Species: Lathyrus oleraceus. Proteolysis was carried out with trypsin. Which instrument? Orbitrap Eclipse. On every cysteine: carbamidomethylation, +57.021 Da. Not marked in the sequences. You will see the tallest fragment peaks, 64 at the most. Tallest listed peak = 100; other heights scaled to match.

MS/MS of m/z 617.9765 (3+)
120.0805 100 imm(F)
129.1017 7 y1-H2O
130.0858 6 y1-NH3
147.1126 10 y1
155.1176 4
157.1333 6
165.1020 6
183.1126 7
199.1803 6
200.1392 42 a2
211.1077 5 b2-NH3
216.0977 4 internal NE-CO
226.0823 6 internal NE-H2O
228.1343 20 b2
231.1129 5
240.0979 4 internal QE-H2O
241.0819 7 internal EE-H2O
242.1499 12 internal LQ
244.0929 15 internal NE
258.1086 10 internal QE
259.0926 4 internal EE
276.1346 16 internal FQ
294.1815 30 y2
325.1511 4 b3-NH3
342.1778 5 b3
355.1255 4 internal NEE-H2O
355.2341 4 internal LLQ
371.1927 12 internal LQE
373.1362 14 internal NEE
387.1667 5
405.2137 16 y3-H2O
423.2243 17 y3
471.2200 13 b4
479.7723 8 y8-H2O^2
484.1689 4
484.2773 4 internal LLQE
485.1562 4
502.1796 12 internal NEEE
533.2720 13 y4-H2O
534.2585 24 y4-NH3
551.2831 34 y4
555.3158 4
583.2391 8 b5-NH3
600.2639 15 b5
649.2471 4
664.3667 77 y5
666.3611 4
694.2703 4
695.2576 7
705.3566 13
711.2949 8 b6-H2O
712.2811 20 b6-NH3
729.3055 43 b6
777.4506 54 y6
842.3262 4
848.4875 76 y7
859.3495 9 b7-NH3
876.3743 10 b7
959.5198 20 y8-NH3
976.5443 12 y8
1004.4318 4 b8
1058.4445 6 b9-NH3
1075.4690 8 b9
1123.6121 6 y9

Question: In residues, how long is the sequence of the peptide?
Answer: Its length is 15 residues.

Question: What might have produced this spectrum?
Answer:
* NLNEEEFQALLQEFK - 0.99

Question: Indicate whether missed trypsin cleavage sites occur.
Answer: Missed cleavages: none.

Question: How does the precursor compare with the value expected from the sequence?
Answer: Since the calculated m/z is 617.9756, the error works out to +1.4 ppm.

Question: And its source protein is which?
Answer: magnesium-protoporphyrin IX monomethyl ester (oxidative) cyclase (KIW84_032779, A0A9D4XUV2, Pisum sativum), residues 84 to 98.

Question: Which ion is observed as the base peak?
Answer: Assignment for m/z 120.0805: imm(F), i.e. the immonium ion of phenylalanine.